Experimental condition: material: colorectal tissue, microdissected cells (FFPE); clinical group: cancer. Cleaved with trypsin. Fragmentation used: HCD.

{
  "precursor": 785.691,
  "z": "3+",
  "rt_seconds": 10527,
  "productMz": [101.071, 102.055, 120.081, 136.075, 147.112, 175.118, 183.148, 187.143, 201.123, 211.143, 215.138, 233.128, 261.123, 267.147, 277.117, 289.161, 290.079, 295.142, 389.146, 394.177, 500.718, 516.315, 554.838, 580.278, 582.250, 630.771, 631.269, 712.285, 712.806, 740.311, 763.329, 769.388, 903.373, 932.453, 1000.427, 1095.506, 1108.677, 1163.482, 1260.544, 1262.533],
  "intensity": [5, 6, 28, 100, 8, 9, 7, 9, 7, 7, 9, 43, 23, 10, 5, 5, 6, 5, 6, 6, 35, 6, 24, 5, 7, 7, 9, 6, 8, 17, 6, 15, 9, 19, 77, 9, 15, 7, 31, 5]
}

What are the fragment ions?
101.071 -> Imm-Q; 102.055 -> Imm-E; 136.075 -> Imm-Y; 175.118 -> y1; 183.148 -> internal PL-28; 211.143 -> internal PL; 233.128 -> internal YP-28; 261.123 -> internal YP; 289.161 -> y3; 290.079 -> internal C[+57.0215]E; 389.146 -> b3; 500.718 -> y8^2+; 580.278 -> y5; 582.250 -> y9^2+; 630.771 -> y10^2+; 631.269 -> y10^2+ M+1; 740.311 -> y6; 769.388 -> b7; 903.373 -> y7; 932.453 -> b8; 1000.427 -> y8; 1095.506 -> b9; 1163.482 -> y9; 1260.544 -> y10

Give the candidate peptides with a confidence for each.
1. VC[+57.0215]EPLLGYYPYPYC[+57.0215]YQGGR (prob. 99%)

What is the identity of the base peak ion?
mz=136.075; ion=Imm-Y; description=the immonium ion of tyrosine